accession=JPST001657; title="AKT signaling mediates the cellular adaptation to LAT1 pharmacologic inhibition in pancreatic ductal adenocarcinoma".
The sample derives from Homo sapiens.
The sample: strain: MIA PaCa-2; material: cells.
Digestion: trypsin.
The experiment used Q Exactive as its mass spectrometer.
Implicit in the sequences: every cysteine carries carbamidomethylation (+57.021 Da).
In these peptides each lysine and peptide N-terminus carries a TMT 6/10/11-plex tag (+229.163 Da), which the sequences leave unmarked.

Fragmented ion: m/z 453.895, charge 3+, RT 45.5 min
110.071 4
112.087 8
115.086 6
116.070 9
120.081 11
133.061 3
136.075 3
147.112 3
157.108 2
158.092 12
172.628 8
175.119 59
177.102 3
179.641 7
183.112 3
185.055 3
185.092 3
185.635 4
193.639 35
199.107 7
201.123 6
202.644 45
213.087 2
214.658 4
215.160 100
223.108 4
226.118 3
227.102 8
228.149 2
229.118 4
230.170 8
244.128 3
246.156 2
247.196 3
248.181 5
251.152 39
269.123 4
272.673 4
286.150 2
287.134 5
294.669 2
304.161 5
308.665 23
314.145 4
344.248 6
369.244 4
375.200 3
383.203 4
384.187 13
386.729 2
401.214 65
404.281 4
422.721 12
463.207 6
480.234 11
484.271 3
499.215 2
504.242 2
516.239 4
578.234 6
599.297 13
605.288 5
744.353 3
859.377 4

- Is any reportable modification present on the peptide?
  Yes. Modification list: deamidation on N2.

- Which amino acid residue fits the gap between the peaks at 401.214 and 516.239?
  Spacing 115.025 -> aspartate (D), residue mass 115.027.

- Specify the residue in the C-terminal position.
  Arginine, symbol R.

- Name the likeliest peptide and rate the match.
  RN(+0.98)DLDDPER, secure

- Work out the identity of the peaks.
  112.087: R-NH3 immonium
157.108: y1-H2O
158.092: y1-NH3
175.119: y1
185.092: int(DP-CO)
193.639: b1++
199.107: int(PE-CO)
201.123: int(DL-CO)
213.087: int(DP)
227.102: int(PE)
229.118: int(DL)
230.170: intact tag
251.152: b2++
286.150: y2-H2O
287.134: y2-NH3
304.161: y2
308.665: b3++
383.203: y3-H2O
384.187: y3-NH3
401.214: y3
422.721: b5++
480.234: b6++
484.271: b2-NH3
499.215: y4-NH3
516.239: y4
599.297: b3-NH3
744.353: y6
859.377: y7

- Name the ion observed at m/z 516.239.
  The annotation at m/z 516.239 is y4, which stands for the last 4 residues (DPER), charge 1+.

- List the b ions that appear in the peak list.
  b1, b2, b3, b5 and b6.